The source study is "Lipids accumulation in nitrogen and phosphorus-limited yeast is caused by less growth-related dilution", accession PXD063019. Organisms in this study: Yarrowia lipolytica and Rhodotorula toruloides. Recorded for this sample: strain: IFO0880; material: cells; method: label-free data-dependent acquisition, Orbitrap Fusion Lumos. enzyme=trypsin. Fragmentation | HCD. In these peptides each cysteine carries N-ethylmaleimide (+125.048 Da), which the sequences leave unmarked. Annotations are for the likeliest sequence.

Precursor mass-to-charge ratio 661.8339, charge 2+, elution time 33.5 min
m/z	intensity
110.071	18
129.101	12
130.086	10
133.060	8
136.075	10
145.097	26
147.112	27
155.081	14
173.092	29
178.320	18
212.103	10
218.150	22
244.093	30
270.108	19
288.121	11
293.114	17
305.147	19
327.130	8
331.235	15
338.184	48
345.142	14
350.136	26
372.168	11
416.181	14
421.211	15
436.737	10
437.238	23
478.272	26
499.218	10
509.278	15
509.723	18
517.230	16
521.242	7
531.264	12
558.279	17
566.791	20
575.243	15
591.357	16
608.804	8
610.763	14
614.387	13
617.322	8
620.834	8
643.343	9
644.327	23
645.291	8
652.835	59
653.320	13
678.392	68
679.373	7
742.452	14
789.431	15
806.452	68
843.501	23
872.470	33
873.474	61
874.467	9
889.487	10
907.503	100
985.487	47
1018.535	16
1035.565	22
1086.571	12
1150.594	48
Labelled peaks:
y1-NH3	130.086
a2	145.097
y1	147.112
b2-H2O	155.081
b2	173.092
y2	218.150
internal-DQ	244.093
b3-H2O	270.108
b3	288.121
internal-TDQ-H2O	327.130
y3	331.235
internal-TDQ	345.142
b4	416.181
y4	478.272
b5-H2O	499.218
y9-H2O(2+)	509.278
b5	517.230
y10-H2O(2+)	566.791
y5	591.357
y11-H2O(2+)	617.322
b6	645.291
prec-H2O(2+)	652.835
prec-NH3(2+)	653.320
y6	678.392
y7-CH4SO	742.452
y7-NH3	789.431
y7	806.452
y8-CH4SO	843.501
y8-H2O	889.487
y8	907.503
y9-NH3	1018.535
y9	1035.565
y10	1150.594
Candidate peptides:
1. ATDQTQSIM[+15.9949]LAK	99%
Molecular formula: C54H95N15O21S | Monoisotopic mass: 1321.6548 Da | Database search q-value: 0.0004 | Measured neutral mass: 1321.653 Da | Order taken from the database: A1-T2